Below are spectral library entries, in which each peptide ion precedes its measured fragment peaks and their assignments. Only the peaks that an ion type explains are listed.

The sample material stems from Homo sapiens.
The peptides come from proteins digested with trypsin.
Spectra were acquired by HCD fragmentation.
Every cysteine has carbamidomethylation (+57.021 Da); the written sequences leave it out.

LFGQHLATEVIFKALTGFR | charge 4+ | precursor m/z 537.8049
• m/z 110.0721 intensidad 0.188 <imm H>
• m/z 120.0815 intensidad 1.000 <imm F>
• m/z 155.0818 intensidad 0.018 <internal-AT-18>
• m/z 157.1340 intensidad 0.025 <internal-LA-28>
• m/z 158.0933 intensidad 0.031 <y(1)-17>
• m/z 173.0925 intensidad 0.018 <internal-AT>
• m/z 175.1197 intensidad 0.084 <y(1)>
• m/z 185.1293 intensidad 0.022 <internal-LA>
• m/z 185.1658 intensidad 0.038 <internal-VI-28>
• m/z 213.1604 intensidad 0.018 <internal-VI>
• m/z 223.1562 intensidad 0.064 <internal-HL-28>
• m/z 231.0994 intensidad 0.041 <internal-TE>
• m/z 233.1659 intensidad 0.404 <a(2)>
• m/z 251.1509 intensidad 0.118 <internal-HL>
• m/z 261.1608 intensidad 0.053 <b(2)>
• m/z 276.1717 intensidad 0.128 <internal-FK>
• m/z 284.1250 intensidad 0.040 <internal-ATE-18>
• m/z 302.1350 intensidad 0.027 <internal-ATE>
• m/z 304.1786 intensidad 0.042 <y(2)-18>
• m/z 322.1897 intensidad 0.035 <y(2)>
• m/z 323.1473 intensidad 0.083 <internal-GQH>
• m/z 330.1667 intensidad 0.037 <internal-TEV>
• m/z 362.1827 intensidad 0.028 <y(3)-17>
• m/z 379.2094 intensidad 0.075 <y(3)>
• m/z 396.7407 intensidad 0.019 <y(7)^2>
• m/z 401.2021 intensidad 0.043 <internal-ATEV>
• m/z 436.2332 intensidad 0.050 <internal-GQHL>
• m/z 463.2331 intensidad 0.032 <y(4)-17>
• m/z 470.2161 intensidad 0.021 <internal-FGQH>
• m/z 480.2589 intensidad 0.165 <y(4)>
• m/z 555.3037 intensidad 0.027 <a(5)>
• m/z 583.2994 intensidad 0.042 <b(5)>
• m/z 593.3434 intensidad 0.192 <y(5)>
• m/z 664.3804 intensidad 0.532 <y(6)>
• m/z 792.4748 intensidad 0.177 <y(7)>
• m/z 939.5447 intensidad 0.196 <y(8)>
• m/z 1052.6296 intensidad 0.073 <y(9)>
• m/z 1096.5813 intensidad 0.032 <b(10)>
• m/z 1151.7002 intensidad 0.018 <y(10)>
Estimated confidence: high, 99%

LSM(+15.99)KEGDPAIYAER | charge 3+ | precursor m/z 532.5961
• m/z 102.0548 intensidad 0.030 <imm E>
• m/z 136.0758 intensidad 0.214 <imm Y>
• m/z 141.1027 intensidad 0.032 <internal-PA-28>
• m/z 169.0972 intensidad 0.081 <internal-PA>
• m/z 173.1281 intensidad 0.072 <a(2)>
• m/z 175.1189 intensidad 0.159 <y(1)>
• m/z 201.1225 intensidad 0.048 <b(2)>
• m/z 235.0742 intensidad 0.028 <internal-SM(+15.99)>
• m/z 235.1083 intensidad 0.030 <internal-YA>
• m/z 276.1375 intensidad 0.030 <internal-M(+15.99)K>
• m/z 287.1351 intensidad 0.032 <y(2)-17>
• m/z 304.1610 intensidad 0.041 <y(2)>
• m/z 358.1749 intensidad 0.031 <y(3)-17>
• m/z 375.1983 intensidad 0.296 <y(3)>
• m/z 389.1719 intensidad 0.057 <b(7)^2>
• m/z 410.2231 intensidad 0.087 <y(7)^2>
• m/z 437.7029 intensidad 0.139 <b(8)^2>
• m/z 459.2242 intensidad 0.049 <b(4)-17>
• m/z 464.2164 intensidad 0.032 <b(9)-18^2>
• m/z 473.2206 intensidad 0.071 <b(9)^2>
• m/z 538.2618 intensidad 1.000 <y(4)>
• m/z 624.8141 intensidad 0.064 <y(11)^2>
• m/z 651.3461 intensidad 0.633 <y(5)>
• m/z 713.3495 intensidad 0.075 <b(7)-64>
• m/z 722.3842 intensidad 0.205 <y(6)>
• m/z 759.3403 intensidad 0.042 <b(7)-18>
• m/z 777.3395 intensidad 0.221 <b(7)>
• m/z 819.4379 intensidad 0.225 <y(7)>
• m/z 874.3978 intensidad 0.032 <b(8)>
• m/z 881.4348 intensidad 0.128 <b(9)-64>
• m/z 927.4167 intensidad 0.029 <b(9)-18>
• m/z 945.4329 intensidad 0.307 <b(9)>
• m/z 991.4742 intensidad 0.085 <y(9)>
• m/z 1120.5245 intensidad 0.054 <y(10)>
Estimated confidence: high, 99%